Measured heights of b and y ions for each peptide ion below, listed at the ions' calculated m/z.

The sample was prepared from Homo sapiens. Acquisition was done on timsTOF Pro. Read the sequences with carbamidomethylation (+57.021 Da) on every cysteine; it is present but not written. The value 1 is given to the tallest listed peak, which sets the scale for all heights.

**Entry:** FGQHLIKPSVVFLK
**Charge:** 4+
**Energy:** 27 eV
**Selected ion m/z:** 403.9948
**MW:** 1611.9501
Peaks
789.487, 0.77 [y7] / 696.383, 0.35 [b6] / 692.434, 0.58 [y6] / 677.388, 0.30 [b12^2+] / 605.402, 0.83 [y5] / 583.299, 0.72 [b5] /
572.379, 0.59 [y10^2+] / 554.319, 0.52 [b10^2+] / 506.334, 0.70 [y4] / 470.215, 0.64 [b4] / 407.265, 1.00 [y3] / 260.197, 1.00 [y2]

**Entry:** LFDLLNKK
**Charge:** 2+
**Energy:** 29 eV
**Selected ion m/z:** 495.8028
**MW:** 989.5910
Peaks
877.514, 0.30 [y7] / 844.493, 0.21 [b7] / 730.446, 1.00 [y6] / 615.419, 0.20 [y5] / 602.355, 0.30 [b5] / 502.335, 0.52 [y4] /
489.271, 0.29 [b4] / 389.251, 0.46 [y3] / 376.187, 0.21 [b3] / 275.208, 0.40 [y2] / 261.160, 0.22 [b2]

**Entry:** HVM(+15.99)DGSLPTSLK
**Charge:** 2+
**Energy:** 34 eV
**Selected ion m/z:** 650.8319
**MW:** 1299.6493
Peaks
1163.598, 0.18 [y11] / 1154.551, 0.13 [b11] / 1064.529, 0.27 [y10] / 1041.467, 0.38 [b10] / 954.435, 0.24 [b9] / 917.494, 0.29 [y9] /
853.387, 0.38 [b8] / 802.467, 0.08 [y8] / 756.334, 0.94 [b7] / 658.413, 0.24 [y6] / 643.250, 0.29 [b6] / 556.218, 0.42 [b5] /
545.329, 0.81 [y5] / 499.197, 0.35 [b4] / 448.277, 0.31 [y4] / 384.170, 0.30 [b3] / 347.229, 1.00 [y3] / 260.197, 0.35 [y2] /
237.135, 0.40 [b2]

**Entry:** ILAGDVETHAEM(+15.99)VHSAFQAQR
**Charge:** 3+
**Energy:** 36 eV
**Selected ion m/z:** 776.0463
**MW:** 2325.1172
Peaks
1390.653, 0.18 [y12] / 1136.558, 0.17 [b11] / 1107.024, 0.59 [y20^2+] / 1050.482, 1.00 [y19^2+] / 1014.963, 0.42 [y18^2+] / 1012.481, 0.42 [b19^2+] /
986.453, 0.40 [y17^2+] / 944.470, 0.28 [y8] / 936.479, 0.07 [b9] / 928.939, 0.35 [y16^2+] / 879.405, 0.36 [y15^2+] / 814.884, 0.51 [y14^2+] /
807.411, 0.64 [y7] / 803.880, 0.53 [b15^2+] / 764.360, 0.44 [y13^2+] / 760.364, 0.49 [b14^2+] / 720.379, 0.29 [y6] / 698.372, 0.25 [b7] /
695.830, 0.74 [y12^2+] / 660.312, 0.46 [y11^2+] / 649.342, 0.26 [y5] / 569.329, 0.33 [b6] / 502.273, 0.43 [y4] / 472.738, 0.98 [y8^2+] /
470.261, 0.16 [b5] / 374.215, 0.35 [y3] / 355.234, 0.21 [b4] / 298.213, 0.39 [b3] / 227.175, 0.76 [b2]

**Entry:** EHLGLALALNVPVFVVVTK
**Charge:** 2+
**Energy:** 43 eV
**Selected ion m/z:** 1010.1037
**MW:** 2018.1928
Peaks
1582.993, 0.16 [y15] / 1469.909, 0.16 [y14] / 1398.872, 0.59 [y13] / 1285.788, 0.29 [y12] / 1214.751, 0.50 [y11] / 1131.652, 0.19 [b11] /
1101.667, 0.39 [y10] / 1032.584, 0.21 [b10] / 987.624, 0.16 [y9] / 918.541, 0.50 [b9] / 888.555, 0.58 [y8] / 805.457, 0.63 [b8] /
791.503, 0.53 [y7] / 734.420, 0.93 [b7] / 692.434, 0.33 [y6] / 621.336, 1.00 [b6] / 550.298, 0.68 [b5] / 545.366, 0.35 [y5] /
446.297, 0.62 [y4] / 437.214, 0.36 [b4] / 380.193, 0.57 [b3] / 347.229, 0.50 [y3] / 267.109, 0.49 [b2] / 248.160, 0.40 [y2]

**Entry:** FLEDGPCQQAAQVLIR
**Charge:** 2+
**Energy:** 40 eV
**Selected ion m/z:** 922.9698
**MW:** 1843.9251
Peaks
1455.737, 0.43 [y13] / 1444.653, 0.43 [b13] / 1345.584, 0.21 [b12] / 1340.710, 0.24 [y12] / 1283.689, 0.28 [y11] / 1217.526, 0.32 [b11] /
1146.488, 0.18 [b10] / 1075.451, 0.41 [b9] / 1026.605, 0.58 [y9] / 947.393, 0.08 [b8] / 898.547, 0.49 [y8] / 819.334, 0.35 [b7] /
770.488, 0.70 [y7] / 699.451, 0.66 [y6] / 659.304, 0.39 [b6] / 628.414, 0.48 [y5] / 562.251, 0.43 [b5] / 505.229, 0.47 [b4] /
500.355, 0.31 [y4] / 401.287, 0.58 [y3] / 390.202, 0.45 [b3] / 288.203, 1.00 [y2] / 261.160, 0.20 [b2]

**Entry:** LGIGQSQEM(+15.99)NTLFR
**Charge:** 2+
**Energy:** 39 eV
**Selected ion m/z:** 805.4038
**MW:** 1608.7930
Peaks
1435.689, 0.14 [b13] / 1326.611, 0.56 [y11] / 1269.589, 0.86 [y10] / 1175.536, 0.50 [b11] / 1141.531, 0.99 [y9] / 1054.499, 0.92 [y8] /
960.445, 0.45 [b9] / 926.440, 0.80 [y7] / 797.397, 0.88 [y6] / 684.367, 0.98 [b7] / 650.362, 0.81 [y5] / 556.309, 0.73 [b6] /
536.319, 1.00 [y4] / 469.277, 0.96 [b5] / 435.271, 0.79 [y3] / 341.218, 0.59 [b4] / 322.187, 0.51 [y2] / 284.197, 0.73 [b3]